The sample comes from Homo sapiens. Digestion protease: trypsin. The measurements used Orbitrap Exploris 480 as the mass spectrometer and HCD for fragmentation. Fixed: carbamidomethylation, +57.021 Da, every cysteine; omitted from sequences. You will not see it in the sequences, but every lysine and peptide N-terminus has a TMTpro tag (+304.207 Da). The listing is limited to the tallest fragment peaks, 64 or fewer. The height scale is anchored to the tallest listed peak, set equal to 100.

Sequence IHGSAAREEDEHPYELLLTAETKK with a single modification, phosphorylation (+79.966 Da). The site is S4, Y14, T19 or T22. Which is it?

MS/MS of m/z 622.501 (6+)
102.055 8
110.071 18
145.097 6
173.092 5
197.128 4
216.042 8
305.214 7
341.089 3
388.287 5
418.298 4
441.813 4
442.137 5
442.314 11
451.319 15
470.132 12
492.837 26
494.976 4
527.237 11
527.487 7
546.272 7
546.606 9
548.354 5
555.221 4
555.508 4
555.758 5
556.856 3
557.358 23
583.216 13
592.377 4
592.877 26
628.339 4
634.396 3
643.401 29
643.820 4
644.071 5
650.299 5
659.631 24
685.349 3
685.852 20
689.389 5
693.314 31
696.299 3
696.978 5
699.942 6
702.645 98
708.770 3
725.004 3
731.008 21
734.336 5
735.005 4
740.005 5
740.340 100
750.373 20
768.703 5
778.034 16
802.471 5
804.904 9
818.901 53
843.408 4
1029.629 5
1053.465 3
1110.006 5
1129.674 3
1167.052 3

y6 2+ at 643.401, b15 3+ at 702.645 and b16 3+ at 740.340: consistent with Y14, not with T19. Ion(s) y6 2+ at 643.401, b15 3+ at 702.645 and b16 3+ at 740.340: match for Y14, no match for T22. The observation of b10 2+ at 685.852, b11 2+ at 750.373 and b12 2+ at 818.901 is consistent with Y14 and inconsistent with S4. Y14 is the site: IHGSAAREEDEHPY(ph)ELLLTAETKK.

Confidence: 99%
What each peak is: 102.06 -> immonium E | 110.07 -> immonium H | 145.10 -> int TA-CO | 173.09 -> int TA | 216.04 -> immonium Y(ph) | 305.21 -> cleaved tag | 341.09 -> int PY(ph) | 418.30 -> b1 | 442.31 -> y2 2+ | 451.32 -> y1 | 470.13 -> int PY(ph)E | 492.84 -> y3 2+ | 546.27 -> b12 3+ | 546.61 -> b12 3+ M+1 | 548.35 -> y4-H2O 2+ | 557.36 -> y4 2+ | 583.22 -> int PY(ph)EL | 592.88 -> y5 2+ | 628.34 -> b9 2+ | 634.40 -> y6-H2O 2+ | 643.40 -> y6 2+ | 659.63 -> b14 3+ | 685.85 -> b10 2+ | 696.30 -> int PY(ph)ELL | 699.94 -> y7 2+ | 702.65 -> b15 3+ | 740.34 -> b16 3+ | 750.37 -> b11 2+ | 778.03 -> b17 3+ | 818.90 -> b12 2+ | 1053.47 -> b15 2+ | 1110.01 -> b16 2+